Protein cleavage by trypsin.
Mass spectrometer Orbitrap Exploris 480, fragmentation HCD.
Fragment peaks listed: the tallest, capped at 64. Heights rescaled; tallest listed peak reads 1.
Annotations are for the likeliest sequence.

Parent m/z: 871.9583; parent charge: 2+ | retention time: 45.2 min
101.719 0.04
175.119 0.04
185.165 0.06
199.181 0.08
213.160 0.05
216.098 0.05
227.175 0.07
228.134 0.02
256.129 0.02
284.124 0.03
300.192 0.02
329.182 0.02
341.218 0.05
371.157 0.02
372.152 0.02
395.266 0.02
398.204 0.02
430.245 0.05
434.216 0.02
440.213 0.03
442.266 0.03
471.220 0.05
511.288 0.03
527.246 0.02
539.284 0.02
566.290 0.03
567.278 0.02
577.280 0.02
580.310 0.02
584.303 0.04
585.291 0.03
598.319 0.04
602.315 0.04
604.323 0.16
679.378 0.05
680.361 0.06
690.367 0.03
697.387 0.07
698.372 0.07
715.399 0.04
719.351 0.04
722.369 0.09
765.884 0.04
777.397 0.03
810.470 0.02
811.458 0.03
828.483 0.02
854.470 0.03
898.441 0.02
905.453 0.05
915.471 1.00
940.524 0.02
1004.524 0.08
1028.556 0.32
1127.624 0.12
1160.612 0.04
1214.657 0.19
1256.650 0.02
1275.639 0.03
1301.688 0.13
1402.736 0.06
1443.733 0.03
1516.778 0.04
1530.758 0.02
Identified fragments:
a2	185.165
b2	213.160
b3	300.192
y3	430.245
y4	577.280
y5	690.367
y13++	722.369
y14++	765.884
y6	777.397
y7	905.453
y8-CH4SO	940.524
y8	1004.524
y10	1160.612
y11	1275.639
y13	1443.733
y14	1530.758
Call: VISPADGVVQSIM(ox)PWK [almost certain]
Calculated monoisotopic mass: 1741.9073 Da; Mass error: -3.0 ppm; Intensity explained: 16%; Organism: Streptomyces albidoflavus; Stretches of unproven order: V1-I2, P4-A5, G7-V8, P14-K16
Another precursor seems to contribute: ILNTSSVIPVDGLC(cam)VR (2+, m/z 871.97): y1 175.119, b2 227.175, b3 341.218, y3 434.216, b4 442.266, y5 604.323, b7 715.399, y6 719.351, b8 828.483, y8 915.471, y9 1028.556, y10 1127.624, y11 1214.657, y12 1301.688, y13 1402.736, y14 1516.778